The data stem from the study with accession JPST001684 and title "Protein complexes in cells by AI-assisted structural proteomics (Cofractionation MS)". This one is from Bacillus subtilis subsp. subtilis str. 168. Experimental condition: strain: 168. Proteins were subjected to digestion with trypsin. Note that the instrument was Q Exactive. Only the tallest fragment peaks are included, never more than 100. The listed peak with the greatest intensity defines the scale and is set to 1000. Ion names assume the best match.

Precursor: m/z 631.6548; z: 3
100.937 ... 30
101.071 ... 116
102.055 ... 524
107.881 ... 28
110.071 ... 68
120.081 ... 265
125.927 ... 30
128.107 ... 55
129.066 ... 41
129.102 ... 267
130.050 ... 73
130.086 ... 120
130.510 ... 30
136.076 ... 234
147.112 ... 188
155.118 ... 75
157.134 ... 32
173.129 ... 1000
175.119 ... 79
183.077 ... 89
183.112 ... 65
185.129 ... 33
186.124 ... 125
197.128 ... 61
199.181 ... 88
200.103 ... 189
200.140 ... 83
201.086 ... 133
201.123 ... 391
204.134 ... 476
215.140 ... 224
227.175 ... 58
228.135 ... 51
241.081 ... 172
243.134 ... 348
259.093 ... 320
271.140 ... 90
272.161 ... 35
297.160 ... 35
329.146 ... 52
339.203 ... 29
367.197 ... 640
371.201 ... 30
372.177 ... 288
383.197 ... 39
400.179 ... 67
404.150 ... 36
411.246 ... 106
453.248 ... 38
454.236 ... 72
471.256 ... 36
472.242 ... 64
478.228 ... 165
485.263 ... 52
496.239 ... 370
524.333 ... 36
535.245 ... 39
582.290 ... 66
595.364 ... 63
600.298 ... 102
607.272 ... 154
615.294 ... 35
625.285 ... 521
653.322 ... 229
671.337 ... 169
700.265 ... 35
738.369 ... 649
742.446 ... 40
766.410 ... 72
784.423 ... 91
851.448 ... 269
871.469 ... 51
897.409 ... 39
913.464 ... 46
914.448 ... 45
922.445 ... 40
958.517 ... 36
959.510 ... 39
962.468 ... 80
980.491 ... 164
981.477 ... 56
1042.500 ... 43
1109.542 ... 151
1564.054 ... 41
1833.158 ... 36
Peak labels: imm(Q) at 101.07, imm(E) at 102.06, y1-H2O at 129.10, y1-NH3 at 130.09, imm(Y) at 136.08, y1 at 147.11, int. AL-CO at 157.13, a2 at 173.13, int. AE-H2O at 183.08, b2-H2O at 183.11, int. AL at 185.13, y2-H2O at 186.12, int. IL-CO at 199.18, int. AQ at 200.10, int. AE at 201.09, b2 at 201.12, y2 at 204.13, int. LE-CO at 215.14, int. IL at 227.18, int. EE-H2O at 241.08, int. LE at 243.13, int. EE at 259.09, int. AQA at 271.14, b3 at 272.16, int. QAE at 329.15, y3 at 367.20, int. LEE at 372.18, b4-NH3 at 383.20, b5-H2O at 453.25, b5-NH3 at 454.24, b5 at 471.26, y4-H2O at 478.23, int. LEEI at 485.26, y4 at 496.24, b6-H2O at 582.29, b6 at 600.30, y5-H2O at 607.27, y5 at 625.29, b7-H2O at 653.32, b7 at 671.34, y6 at 738.37, b8-H2O at 766.41, b8 at 784.42, y7 at 851.45, b9 at 913.46, y8-H2O at 962.47, y8 at 980.49, b10 at 1042.50, y9 at 1109.54
Possible identities:
- TVAQAEALEEILEEYGK (confidence 0.99)
Modified residues: none
Precursor mass error: +0.6 ppm
Intensity explained: 83%
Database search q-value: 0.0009
Protein match: Adenylate kinase (adk, P16304)
Organism: Bacillus subtilis
Measured neutral mass: 1891.943 Da